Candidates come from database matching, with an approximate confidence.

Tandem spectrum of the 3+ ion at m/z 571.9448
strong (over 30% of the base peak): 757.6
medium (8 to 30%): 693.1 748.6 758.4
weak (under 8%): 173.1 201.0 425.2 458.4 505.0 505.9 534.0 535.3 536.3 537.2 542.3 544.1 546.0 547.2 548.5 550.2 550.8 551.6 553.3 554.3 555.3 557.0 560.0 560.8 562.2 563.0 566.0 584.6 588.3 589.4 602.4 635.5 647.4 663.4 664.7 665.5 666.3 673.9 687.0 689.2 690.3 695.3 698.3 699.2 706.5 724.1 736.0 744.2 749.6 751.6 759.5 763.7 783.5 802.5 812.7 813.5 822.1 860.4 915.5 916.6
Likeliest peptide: AEEDTVEKFEFLEK [0.99]
PTMs: none
Chemical formula: C77H116N16O28
Precursor mass error: -1.1 ppm
Matched intensity: 54%
Bond coverage: 7 of 13
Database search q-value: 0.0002
Order not shown by the fragments: T5-V6, E7-E10, L12-K14
Peak assignments:
201.0 b(2)
535.3 y(8)²⁺
536.3 y(4)
635.5 y(10)²⁺
663.4 b(11)²⁺
693.1 y(11)²⁺
748.6 y(12)-H2O²⁺
757.6 y(12)²⁺
822.1 y(13)²⁺

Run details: This one is from Magallana gigas. The sample: material: gill mitochondria; extract: phosphoprotein-enriched mitochondrial proteins. The digestion used trypsin. Fragment tolerance: 0.5 m/z.